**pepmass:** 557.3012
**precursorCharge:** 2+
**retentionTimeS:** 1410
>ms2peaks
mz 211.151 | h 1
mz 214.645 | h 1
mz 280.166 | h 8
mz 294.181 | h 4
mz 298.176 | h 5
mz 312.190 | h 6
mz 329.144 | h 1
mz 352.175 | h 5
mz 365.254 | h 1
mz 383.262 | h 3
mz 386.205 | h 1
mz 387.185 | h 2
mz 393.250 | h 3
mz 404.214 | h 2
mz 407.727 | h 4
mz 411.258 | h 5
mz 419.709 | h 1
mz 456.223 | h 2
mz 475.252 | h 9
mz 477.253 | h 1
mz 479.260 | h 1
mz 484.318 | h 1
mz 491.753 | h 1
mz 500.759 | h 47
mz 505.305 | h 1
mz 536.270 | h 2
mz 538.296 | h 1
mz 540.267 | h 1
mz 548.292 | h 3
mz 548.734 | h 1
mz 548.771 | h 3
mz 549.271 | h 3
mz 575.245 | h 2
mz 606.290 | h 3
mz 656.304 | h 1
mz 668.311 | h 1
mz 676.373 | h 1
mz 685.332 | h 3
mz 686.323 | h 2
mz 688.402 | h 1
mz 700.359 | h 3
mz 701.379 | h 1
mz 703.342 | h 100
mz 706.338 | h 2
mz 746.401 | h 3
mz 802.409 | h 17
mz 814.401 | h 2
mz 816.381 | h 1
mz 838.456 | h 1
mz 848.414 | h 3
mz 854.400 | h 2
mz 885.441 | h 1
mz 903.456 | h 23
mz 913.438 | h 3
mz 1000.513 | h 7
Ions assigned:
- y(3) +QEK, 404.214
- y(4) +A, 475.252
- y(5) +M, 606.290
- y(6) +P, 703.342
- y(6)++, 352.175
- y(7) +V, 802.409
- y(8) +T, 903.456
- y(9) +P, 1000.513
- y(9)++, 500.759
- b(3) +IPT, 312.190
- b(4) +V, 411.258
- b(8), 838.456
- y(3)-H2O, 386.205
- y(3)-NH3, 387.185
- y(6)-H2O, 685.332
- y(6)-NH3, 686.323
- y(8)-H2O, 885.441
- y(9)-H2O++, 491.753
- b(3)-H2O, 294.181
- b(4)-H2O, 393.250
- a(4), 383.262
- prec-H2O++, 548.292
- int PTV-H2O, 280.166
- int PTV, 298.176
- int AQE, 329.144
Proposed peptide: IPTVPMAQEK 99%
Explained intensity: 84% | Bonds covered: 8 of 9 | Neutral mass: 1112.588 Da | Residues whose order the peaks leave open: E9-K10

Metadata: The sample was taken from Flavobacterium sp. F52. Sample conditions: strain: DSM2064 (UW101); material: whole cells; medium: minimal A medium with xyloglucan. The protease here was trypsin. Acquired on Orbitrap Fusion.